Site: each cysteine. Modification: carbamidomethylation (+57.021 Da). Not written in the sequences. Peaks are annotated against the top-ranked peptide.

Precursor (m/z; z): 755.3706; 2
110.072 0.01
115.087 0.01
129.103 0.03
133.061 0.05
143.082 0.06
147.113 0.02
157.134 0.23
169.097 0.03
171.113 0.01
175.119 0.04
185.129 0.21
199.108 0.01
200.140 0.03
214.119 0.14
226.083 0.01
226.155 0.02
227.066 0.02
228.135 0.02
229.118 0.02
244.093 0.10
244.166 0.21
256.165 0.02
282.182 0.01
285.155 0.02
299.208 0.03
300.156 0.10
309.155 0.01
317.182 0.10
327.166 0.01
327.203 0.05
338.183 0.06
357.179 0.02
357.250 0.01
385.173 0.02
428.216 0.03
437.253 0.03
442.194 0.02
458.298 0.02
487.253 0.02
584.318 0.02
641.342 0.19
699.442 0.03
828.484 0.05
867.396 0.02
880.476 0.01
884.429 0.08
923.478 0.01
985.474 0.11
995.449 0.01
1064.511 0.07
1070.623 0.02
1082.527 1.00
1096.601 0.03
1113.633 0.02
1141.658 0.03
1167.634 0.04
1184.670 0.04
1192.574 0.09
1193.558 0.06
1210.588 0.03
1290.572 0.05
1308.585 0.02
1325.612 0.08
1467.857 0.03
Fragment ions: {"157.134": "a2", "171.113": "internal PT-CO", "175.119": "y1", "185.129": "b2", "199.108": "internal PT", "229.118": "internal LD", "244.093": "internal DQ", "300.156": "b3", "309.155": "internal QPT-H2O", "327.166": "internal QPT", "338.183": "y2", "357.179": "internal LDQ", "428.216": "b4", "437.253": "y3", "442.194": "internal DQPT", "584.318": "y4", "641.342": "y5", "867.396": "y7-NH3", "884.429": "y7", "985.474": "y8", "1064.511": "y9-H2O", "1082.527": "y9", "1192.574": "y10-H2O", "1193.558": "y10-NH3", "1210.588": "y10", "1308.585": "y11-NH3", "1325.612": "y11"}
Interpretation: ALDQPTQDGFVYR (99%)
Modifications: none
Theoretical neutral mass: 1508.7260 Da
Error: +0.5 ppm
Bonds covered: 10 of 12
From protein: Bifunctional glutamine synthetase adenylyltransferase/adenylyl-removing enzyme (glnE, A0AAW6NRN0)
Residues the ladder does not order: A1-L2, Q7-D8

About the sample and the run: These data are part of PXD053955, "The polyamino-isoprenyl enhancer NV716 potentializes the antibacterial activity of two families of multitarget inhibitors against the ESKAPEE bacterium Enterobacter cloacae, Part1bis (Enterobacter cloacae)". The sample was obtained from Enterobacter cloacae. Sample details: strain: ATCC 23355; material: cell lysate; extract: streptavidin enrichment of click-labelled proteins. The protease here was trypsin. MS/MS acquired on Q Exactive Plus. Charge deconvolution was applied to those fragments whose charge was readable.